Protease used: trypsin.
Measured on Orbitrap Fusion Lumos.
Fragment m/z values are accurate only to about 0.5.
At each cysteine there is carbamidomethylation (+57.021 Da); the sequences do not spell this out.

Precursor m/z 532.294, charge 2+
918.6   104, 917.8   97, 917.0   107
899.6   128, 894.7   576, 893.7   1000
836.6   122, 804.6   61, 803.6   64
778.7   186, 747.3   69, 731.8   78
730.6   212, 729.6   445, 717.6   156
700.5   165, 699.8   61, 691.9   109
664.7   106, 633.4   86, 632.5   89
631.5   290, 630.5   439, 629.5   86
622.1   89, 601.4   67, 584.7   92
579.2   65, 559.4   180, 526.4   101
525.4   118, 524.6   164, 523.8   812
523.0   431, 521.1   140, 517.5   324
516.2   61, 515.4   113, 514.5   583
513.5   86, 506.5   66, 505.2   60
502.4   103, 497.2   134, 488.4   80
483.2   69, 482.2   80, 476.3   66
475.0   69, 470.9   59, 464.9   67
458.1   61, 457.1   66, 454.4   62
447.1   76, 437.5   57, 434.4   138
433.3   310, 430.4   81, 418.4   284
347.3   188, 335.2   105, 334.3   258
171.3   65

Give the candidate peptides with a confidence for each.
GIDNFVASIK (confident)

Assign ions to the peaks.
m/z 171.3: b2
m/z 347.3: y3
m/z 418.4: y4
m/z 517.5: y5
m/z 523.0: prec-H2O 2+
m/z 629.5: b6-NH3
m/z 664.7: y6
m/z 700.5: b7-NH3
m/z 717.6: b7
m/z 778.7: y7
m/z 893.7: y8
m/z 894.7: y8 isotope
m/z 899.6: b9-H2O

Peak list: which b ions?
b2 and b7.